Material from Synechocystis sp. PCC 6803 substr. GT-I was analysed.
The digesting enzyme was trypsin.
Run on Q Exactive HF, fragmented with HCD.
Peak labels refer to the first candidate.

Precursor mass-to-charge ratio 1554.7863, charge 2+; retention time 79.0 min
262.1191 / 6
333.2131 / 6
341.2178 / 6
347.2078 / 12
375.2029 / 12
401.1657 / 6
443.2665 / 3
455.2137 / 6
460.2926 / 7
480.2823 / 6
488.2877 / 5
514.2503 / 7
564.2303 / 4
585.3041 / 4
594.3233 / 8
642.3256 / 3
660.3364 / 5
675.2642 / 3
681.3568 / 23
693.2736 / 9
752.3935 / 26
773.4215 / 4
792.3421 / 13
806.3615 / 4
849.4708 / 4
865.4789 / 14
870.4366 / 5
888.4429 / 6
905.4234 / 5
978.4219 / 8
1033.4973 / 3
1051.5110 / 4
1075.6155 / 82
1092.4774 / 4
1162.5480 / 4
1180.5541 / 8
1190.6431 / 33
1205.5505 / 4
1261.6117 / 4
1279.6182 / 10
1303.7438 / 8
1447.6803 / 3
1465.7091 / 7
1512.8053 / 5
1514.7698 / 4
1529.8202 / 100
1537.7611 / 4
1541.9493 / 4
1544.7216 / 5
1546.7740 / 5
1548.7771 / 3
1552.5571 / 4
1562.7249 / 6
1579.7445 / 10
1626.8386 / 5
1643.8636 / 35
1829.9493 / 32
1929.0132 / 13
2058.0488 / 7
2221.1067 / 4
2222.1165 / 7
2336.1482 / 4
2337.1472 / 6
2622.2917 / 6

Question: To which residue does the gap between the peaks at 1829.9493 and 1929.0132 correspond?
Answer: Taking the difference yields 99.0639, in agreement with valine (V), residue mass 99.0684.

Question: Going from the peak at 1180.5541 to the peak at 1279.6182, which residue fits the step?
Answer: Difference 99.0641, in line with valine (V) (residue mass 99.0684).

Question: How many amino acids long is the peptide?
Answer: It contains 28 residues.

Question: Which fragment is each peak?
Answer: y(3) +SVK 333.2131; y(4) +F 480.2823; y(5) +N 594.3233; y(6) +S 681.3568; y(7) +A 752.3935; y(8) +L 865.4789; y(10) +PL 1075.6155; y(11) +D 1190.6431; y(14) +PEI 1529.8202; y(15) +N 1643.8636; y(16) +W 1829.9493; y(17) +V 1929.0132; y(18) +E 2058.0488; y(19) +Y 2221.1067; y(20) +D 2336.1482; b(3) +FGG 262.1191; b(4) +I 375.2029; b(5) +L 488.2877; b(7) +N[+0.9840]G 660.3364; b(8) +L 773.4215; b(9) +D 888.4429; b(10) +Y 1051.5110; b(11) +E 1180.5541; b(12) +V 1279.6182; b(13) +W 1465.7091; b(14) +N 1579.7445; y(14)-NH3 1512.8053; y(15)-NH3 1626.8386; b(6)-H2O 585.3041; b(7)-H2O 642.3256; b(9)-H2O 870.4366; b(10)-H2O 1033.4973; b(11)-H2O 1162.5480; b(12)-H2O 1261.6117; b(13)-H2O 1447.6803; b(14)-NH3 1562.7249; a(4) 347.2078; a(5) 460.2926; int. GGIL 341.2178; int. N[+0.9840]GLD 401.1657; int. PEID 455.2137; y(19) iso1 2222.1165; y(20) iso1 2337.1472

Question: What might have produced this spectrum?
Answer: FGGILN[+0.9840]GLDYEVWNPEIDPLLASNFSVK
Posterior probability: 0.95

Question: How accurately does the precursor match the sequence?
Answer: The m/z should be 1554.7819 in theory, so the error is +2.9 ppm.

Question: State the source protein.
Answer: Probable glycogen synthase 2 (glgA2, P72623), residues 249 to 276.

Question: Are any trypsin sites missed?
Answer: None.

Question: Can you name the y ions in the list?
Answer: y3, y4, y5, y6, y7, y8, y10, y11, y14, y15, y16, y17, y18, y19 and y20.